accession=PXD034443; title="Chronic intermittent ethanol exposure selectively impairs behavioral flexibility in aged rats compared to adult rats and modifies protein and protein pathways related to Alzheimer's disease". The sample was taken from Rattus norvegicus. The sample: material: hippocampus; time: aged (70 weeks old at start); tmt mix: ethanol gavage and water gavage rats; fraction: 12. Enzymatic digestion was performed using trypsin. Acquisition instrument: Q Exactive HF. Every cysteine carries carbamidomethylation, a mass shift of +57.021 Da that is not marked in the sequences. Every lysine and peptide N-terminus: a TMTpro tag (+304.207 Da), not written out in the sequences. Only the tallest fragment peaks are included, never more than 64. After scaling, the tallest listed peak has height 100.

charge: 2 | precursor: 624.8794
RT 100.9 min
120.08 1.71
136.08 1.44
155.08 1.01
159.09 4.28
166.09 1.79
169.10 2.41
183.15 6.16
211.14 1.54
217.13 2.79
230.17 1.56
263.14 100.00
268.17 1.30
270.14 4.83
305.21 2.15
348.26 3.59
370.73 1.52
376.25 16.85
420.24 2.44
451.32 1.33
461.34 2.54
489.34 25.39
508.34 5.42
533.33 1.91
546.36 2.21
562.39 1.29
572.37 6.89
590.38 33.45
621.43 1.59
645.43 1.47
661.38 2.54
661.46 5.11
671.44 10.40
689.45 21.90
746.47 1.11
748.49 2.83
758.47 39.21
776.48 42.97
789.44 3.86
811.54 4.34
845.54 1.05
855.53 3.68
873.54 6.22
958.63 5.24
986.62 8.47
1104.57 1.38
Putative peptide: AITVSPIPF (prob. 0.99)
Chemical formula: C54[13C]7H98N10[15N]2O15
Matched intensity: 87%
From protein: Auxilin (Dnajc6, A0A8I6AMT9)
Position in protein: 290-298
Observed mass: 1247.744 Da
Peptide ends: one end was not made by the enzyme
Explained peaks:
120.08	imm. F
166.09	y1
183.15	internal PI-CO
211.14	internal PI
263.14	y2
305.21	tag ion
348.26	a1
376.25	b1
461.34	a2
489.34	b2
562.39	a3
572.37	b3-H2O
590.38	b3
661.46	a4
671.44	b4-H2O
689.45	b4
748.49	a5
758.47	b5-H2O
776.48	b5
845.54	a6
855.53	b6-H2O
873.54	b6
958.63	a7
986.62	b7